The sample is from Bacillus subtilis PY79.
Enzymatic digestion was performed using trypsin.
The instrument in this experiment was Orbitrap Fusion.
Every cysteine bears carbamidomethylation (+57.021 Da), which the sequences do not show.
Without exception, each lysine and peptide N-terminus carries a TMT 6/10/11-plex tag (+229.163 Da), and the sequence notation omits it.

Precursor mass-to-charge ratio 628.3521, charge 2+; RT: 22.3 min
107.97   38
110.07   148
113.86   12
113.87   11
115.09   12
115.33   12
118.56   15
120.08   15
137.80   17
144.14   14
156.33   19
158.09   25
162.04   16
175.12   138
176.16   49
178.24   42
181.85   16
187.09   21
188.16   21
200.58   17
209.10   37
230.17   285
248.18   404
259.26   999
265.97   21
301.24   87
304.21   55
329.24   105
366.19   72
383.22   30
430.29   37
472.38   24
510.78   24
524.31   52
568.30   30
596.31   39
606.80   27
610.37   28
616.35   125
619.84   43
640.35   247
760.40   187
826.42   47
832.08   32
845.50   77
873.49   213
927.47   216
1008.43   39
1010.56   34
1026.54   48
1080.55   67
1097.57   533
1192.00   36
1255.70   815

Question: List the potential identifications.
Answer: VTADSGIHAR
Confidence: 99%

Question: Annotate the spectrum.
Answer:
- y1, 175.12
- y3, 383.22
- y6, 640.35
- y8, 826.42
- y9, 927.47
- b1, 329.24
- b2, 430.29
- b4, 616.35
- b6, 760.40
- b7, 873.49
- b8, 1010.56
- y1-NH3, 158.09
- y3-NH3, 366.19
- a1, 301.24
- a7, 845.50
- prec-NH3++, 619.84
- prec, 1255.70
- immonium H, 110.07
- whole tag, 230.17

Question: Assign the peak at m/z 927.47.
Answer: The peak at m/z 927.47 belongs to y9, i.e. the last 9 residues (TADSGIHAR), charge 1+.

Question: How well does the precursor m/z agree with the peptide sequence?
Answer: Since the calculated m/z is 628.3514, the error works out to +1.0 ppm.

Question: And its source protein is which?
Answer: Phosphocarrier protein HPr (ptsH, P08877), residues 8 to 17.

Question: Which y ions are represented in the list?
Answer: y1, y3, y6, y8 and y9.